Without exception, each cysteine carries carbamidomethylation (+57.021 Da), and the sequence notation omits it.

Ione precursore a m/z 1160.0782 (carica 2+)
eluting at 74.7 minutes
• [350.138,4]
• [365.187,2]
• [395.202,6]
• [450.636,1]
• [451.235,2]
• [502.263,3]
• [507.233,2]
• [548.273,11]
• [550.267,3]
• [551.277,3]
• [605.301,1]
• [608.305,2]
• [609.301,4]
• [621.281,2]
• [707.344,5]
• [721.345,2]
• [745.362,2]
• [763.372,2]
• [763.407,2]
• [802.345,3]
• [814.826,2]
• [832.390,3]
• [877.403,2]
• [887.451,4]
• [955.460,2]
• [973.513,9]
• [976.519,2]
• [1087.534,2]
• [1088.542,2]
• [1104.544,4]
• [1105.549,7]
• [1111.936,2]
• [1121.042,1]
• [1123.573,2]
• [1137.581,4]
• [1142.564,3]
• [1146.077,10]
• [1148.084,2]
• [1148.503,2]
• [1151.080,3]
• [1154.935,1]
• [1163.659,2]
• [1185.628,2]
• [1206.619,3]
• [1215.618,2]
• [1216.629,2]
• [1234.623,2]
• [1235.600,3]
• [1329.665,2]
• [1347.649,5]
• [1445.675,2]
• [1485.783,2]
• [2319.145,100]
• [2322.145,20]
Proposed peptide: GYEVVGTGNPIQMPIGPDVYGR, probability 90%
Mods: none | Elemental formula: C103H159N27O32S | Error: +2.3 ppm | Backbone bonds with an ion: 10 of 21 | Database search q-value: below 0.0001 | Protein: ATP synthase subunit beta (atpD, A5FLS1) | Species: Flavobacterium johnsoniae | Neutral mass: 2318.142 Da | Order taken from the database: G1-E3, T7-G8, P10-I11, P14-P17, D18-V19, Y20-R22
Identified fragments: [(350.14, "b3"), (395.20, "y3"), (548.27, "b5"), (605.30, "b6"), (608.31, "y11-NH3++"), (609.30, "y5"), (745.36, "b8-H2O"), (763.37, "b8"), (877.40, "b9"), (973.51, "y9"), (976.52, "y19-H2O++"), (1087.53, "b11"), (1088.54, "b11 iso1"), (1104.54, "y10"), (1151.08, "parent-H2O++"), (1215.62, "b12"), (1216.63, "b12 iso1"), (2319.15, "parent")]

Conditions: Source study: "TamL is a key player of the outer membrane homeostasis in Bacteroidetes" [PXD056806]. Sample from Flavobacterium johnsoniae. Recorded for this sample: medium: CYE medium. Proteolytic enzyme: trypsin. Spectra from timsTOF Pro.